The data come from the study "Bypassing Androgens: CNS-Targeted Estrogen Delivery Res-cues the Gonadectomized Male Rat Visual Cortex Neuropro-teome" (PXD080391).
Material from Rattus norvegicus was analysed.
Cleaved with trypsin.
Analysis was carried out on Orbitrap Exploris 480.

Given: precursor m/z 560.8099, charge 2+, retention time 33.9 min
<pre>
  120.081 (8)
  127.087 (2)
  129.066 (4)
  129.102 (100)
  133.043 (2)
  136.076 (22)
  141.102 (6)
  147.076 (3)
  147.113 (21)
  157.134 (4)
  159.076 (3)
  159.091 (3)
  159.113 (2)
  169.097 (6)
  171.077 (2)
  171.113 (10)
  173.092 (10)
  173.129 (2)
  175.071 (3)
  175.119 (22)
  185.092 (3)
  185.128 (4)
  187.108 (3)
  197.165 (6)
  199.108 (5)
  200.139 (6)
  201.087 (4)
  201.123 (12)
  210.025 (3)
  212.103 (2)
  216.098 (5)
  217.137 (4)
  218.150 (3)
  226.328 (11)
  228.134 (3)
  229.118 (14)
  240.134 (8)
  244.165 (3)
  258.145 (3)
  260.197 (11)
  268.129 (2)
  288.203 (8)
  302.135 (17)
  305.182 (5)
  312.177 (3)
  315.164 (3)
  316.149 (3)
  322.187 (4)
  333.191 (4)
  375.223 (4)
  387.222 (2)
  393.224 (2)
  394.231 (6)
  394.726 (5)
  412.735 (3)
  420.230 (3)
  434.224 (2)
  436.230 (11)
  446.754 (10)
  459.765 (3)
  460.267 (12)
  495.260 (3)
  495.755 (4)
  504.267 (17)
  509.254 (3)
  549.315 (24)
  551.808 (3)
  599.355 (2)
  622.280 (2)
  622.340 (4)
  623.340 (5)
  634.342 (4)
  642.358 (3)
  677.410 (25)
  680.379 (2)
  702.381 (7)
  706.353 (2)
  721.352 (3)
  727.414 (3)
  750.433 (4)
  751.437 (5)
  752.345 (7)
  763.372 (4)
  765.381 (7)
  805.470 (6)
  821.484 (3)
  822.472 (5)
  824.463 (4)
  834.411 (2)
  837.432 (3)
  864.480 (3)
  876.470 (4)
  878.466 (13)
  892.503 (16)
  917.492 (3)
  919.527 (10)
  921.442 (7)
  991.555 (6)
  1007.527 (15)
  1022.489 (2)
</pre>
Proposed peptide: IDSQKLNFR (confidence 0.99)
PTMs: none; Chemical formula: C49H81N15O15; Monoisotopic mass: 1119.6037 Da; Explained intensity: 29%; Bond coverage: 8 of 8; Order not shown by the fragments: none
Assignments: 120.08: imm. F | 175.12: y1+ | 201.12: a2+ | 229.12: b2+ | 316.15: b3+ | 322.19: y2+ | 394.73: y6-NH3++ | 436.23: y3+ | 446.75: y7++ | 495.26: y8-H2O++ | 495.76: y8-NH3++ | 504.27: y8++ | 549.32: y4+ | 551.81: p-H2O++ | 677.41: y5+ | 805.47: y6+ | 892.50: y7+ | 1007.53: y8+